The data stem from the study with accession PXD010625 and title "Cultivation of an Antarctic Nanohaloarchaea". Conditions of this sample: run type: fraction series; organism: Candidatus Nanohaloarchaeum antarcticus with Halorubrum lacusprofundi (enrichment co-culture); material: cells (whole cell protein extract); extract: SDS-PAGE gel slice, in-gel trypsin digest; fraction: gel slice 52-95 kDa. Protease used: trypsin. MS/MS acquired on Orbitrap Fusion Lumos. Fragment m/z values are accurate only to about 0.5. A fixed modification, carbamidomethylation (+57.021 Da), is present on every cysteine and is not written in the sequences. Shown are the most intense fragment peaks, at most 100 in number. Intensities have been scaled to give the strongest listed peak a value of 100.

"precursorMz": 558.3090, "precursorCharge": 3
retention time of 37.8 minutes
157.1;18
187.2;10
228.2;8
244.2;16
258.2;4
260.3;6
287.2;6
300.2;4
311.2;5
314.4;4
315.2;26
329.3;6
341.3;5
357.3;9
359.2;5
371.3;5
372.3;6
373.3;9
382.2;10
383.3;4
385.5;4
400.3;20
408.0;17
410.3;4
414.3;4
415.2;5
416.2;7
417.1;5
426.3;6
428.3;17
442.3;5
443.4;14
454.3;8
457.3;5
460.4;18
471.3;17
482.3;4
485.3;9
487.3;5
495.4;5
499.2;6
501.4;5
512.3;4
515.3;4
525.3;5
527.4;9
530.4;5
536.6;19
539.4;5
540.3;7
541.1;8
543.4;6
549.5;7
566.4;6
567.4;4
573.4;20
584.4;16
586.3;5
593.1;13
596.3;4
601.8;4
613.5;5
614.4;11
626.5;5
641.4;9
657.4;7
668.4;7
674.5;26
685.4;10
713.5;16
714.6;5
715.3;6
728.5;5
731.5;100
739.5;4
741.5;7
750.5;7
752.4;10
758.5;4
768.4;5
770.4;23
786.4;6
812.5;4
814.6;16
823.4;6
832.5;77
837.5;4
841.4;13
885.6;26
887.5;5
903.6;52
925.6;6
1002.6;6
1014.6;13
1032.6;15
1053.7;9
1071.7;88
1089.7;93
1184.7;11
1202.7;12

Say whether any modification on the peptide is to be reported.
No, nothing to report.

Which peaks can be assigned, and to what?
- y2, 260.3
- y3, 373.3
- y3++, 187.2
- y4, 460.4
- y5, 573.4
- y6, 674.5
- y7, 731.5
- y8, 832.5
- y9, 903.6
- y10, 1032.6
- y11, 1089.7
- y12, 1202.7
- b2, 157.1
- b3, 228.2
- b5, 400.3
- b6, 471.3
- b7, 584.4
- b8, 641.4
- b9, 770.4
- b10, 841.4
- y4-H2O, 442.3
- y6-NH3, 657.4
- y7-H2O, 713.5
- y8-H2O, 814.6
- y9-H2O, 885.6
- y10-H2O, 1014.6
- y11-H2O, 1071.7
- y12-H2O, 1184.7
- y12-H2O++, 593.1
- b5-H2O, 382.2
- b7-H2O, 566.4
- b9-H2O, 752.4
- b10-H2O, 823.4
- y9-H2O++ or y4-NH3, 443.4
- y7-H2O M+1, 714.6

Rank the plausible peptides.
1. GVAGDAIGEATGTLSLLK (99%)

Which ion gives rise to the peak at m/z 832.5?
Peak m/z 832.5 -> y8: the last 8 residues (TGTLSLLK), charge 1+.